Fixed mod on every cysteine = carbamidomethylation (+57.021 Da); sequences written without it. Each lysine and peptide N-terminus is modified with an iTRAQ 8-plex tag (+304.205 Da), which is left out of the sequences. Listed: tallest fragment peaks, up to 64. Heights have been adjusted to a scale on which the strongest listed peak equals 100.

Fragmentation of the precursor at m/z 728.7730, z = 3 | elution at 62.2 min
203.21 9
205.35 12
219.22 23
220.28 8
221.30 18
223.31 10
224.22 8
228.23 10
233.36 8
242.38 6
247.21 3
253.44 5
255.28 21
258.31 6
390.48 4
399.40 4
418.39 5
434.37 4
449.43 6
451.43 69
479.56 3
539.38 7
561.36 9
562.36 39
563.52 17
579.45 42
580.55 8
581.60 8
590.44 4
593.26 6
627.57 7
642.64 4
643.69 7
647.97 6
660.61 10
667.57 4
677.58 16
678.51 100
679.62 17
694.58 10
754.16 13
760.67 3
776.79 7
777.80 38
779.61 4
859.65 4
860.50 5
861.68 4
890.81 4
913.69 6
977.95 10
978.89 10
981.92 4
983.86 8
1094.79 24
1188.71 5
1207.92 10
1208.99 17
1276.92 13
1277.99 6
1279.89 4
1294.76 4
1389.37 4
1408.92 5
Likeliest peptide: IYIDDGLISLVVQK (prob. 0.99)
Modified residues: only the fixed ones
Monoisotopic mass: 2183.3027 Da
Mass error: -2.5 ppm
Share of listed intensity explained: 59%
Cleavages seen: 10 of 13
Protein match: Pyruvate kinase PKLR (Pklr, P12928)
Position in protein: 217-230
Order taken from the database: D4-L7
Assigned peaks: y1 = 451.43 | y2 = 579.45 | y3 = 678.51 | y4 = 777.80 | y5 = 890.81 | y6 = 977.95 | b1 = 418.39 | b2 = 581.60 | b3 = 694.58 | b7 = 1094.79 | b8 = 1207.92 | b9 = 1294.76 | b9²⁺ = 647.97 | b11²⁺ = 754.16 | y1-NH3 = 434.37 | y2-H2O = 561.36 | y2-NH3 = 562.36 | y3-H2O = 660.61 | y4-NH3 = 760.67 | b9-H2O = 1276.92 | a1 = 390.48 | y2 M+1 = 580.55 | y3 M+1 = 679.62 | b9-H2O M+1 = 1277.99

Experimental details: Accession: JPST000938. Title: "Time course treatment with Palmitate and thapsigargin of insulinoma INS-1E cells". Origin (species): Rattus rattus. Experimental condition: material: INS-1E insulinoma cells; strain: INS-1E. Proteins were proteolysed with trypsin. Instrument used: LTQ Orbitrap Velos. Fragmentation used: CID. Fragments were measured at unit resolution, so match them within 0.5 m/z.